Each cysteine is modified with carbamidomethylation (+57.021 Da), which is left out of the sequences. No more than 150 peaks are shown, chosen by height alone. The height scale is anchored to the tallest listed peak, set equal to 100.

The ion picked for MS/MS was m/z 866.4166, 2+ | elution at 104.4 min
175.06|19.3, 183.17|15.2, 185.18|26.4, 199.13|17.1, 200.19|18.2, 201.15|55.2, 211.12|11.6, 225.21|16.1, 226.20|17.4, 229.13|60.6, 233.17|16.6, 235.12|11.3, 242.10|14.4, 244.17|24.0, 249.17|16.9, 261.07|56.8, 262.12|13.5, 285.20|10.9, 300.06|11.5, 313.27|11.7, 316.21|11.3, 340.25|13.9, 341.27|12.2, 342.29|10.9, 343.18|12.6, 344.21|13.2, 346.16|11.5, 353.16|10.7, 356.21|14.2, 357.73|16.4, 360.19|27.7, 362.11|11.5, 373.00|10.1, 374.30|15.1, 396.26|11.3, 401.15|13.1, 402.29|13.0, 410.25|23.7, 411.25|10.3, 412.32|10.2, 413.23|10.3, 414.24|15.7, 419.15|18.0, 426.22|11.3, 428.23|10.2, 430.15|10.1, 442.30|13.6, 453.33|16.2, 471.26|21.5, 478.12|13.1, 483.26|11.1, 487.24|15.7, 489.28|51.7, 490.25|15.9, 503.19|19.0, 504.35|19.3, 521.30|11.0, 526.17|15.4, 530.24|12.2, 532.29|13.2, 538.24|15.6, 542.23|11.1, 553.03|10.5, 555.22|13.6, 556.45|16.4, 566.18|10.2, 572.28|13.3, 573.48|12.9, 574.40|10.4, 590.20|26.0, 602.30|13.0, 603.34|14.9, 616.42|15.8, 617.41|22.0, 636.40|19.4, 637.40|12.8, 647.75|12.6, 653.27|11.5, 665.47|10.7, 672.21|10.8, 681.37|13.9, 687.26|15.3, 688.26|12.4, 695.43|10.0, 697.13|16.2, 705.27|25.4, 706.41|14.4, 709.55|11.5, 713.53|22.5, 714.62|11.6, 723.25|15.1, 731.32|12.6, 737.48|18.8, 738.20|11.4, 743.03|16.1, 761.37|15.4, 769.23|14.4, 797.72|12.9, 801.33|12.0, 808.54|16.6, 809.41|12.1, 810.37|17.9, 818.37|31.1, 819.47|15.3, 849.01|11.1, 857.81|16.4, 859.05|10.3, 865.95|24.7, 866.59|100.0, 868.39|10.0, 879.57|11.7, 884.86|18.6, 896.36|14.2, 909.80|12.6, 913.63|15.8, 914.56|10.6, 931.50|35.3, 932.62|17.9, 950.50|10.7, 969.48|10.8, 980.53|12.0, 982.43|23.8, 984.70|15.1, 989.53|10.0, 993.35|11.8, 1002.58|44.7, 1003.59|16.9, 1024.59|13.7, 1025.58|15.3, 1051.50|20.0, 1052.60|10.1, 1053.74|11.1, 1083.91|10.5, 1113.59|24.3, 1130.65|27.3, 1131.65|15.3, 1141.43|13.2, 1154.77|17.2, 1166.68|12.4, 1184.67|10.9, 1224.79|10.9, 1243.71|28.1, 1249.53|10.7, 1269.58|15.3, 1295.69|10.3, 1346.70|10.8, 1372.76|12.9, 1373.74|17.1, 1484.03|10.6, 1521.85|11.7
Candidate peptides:
1. DLMELQALIDSHFEA (0.99)
Modifications: none
Precursor mass error: +0.1 ppm
Explained intensity: 24%
Backbone bonds with an ion: 10 of 14
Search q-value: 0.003
Species: Homo sapiens
Neutral mass: 1730.819 Da
Residues whose order the peaks leave open: D1-L2, H12-A15
Fragment annotation: a2 at 201.15, b2-H2O at 211.12, b2 at 229.13, b3 at 360.19, b4-H2O at 471.26, b4 at 489.28, b4 M+1 at 490.25, y4 at 503.19, y5-H2O at 572.28, y5 at 590.20, b5 at 602.30, y6 at 705.27, y6 M+1 at 706.41, b7 at 801.33, y7 at 818.37, y7 M+1 at 819.47, y8 at 931.50, y8 M+1 at 932.62, y9 at 1002.58, y9 M+1 at 1003.59, y10 at 1130.65, y10 M+1 at 1131.65, y11 at 1243.71, y12 at 1372.76

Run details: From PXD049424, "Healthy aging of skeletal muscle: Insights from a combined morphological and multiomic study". Sample: Homo sapiens. Label-free proteomic profiling of healthy human skeletal muscle biopsies from two groups, to describe molecular differences in muscle under physiological conditions. The proteomes of the two groups were compared as part of a combined morphological, transcriptomic and proteomic study. Recorded for this sample: material: skeletal muscle biopsy; clinical group: healthy (no neuromuscular disorder); extract: whole tissue protein lysate, tryptic digest. Cleavage enzyme: trypsin. These are HCD spectra acquired on Orbitrap Fusion Lumos. MS2 resolution: low (0.5 m/z tolerance).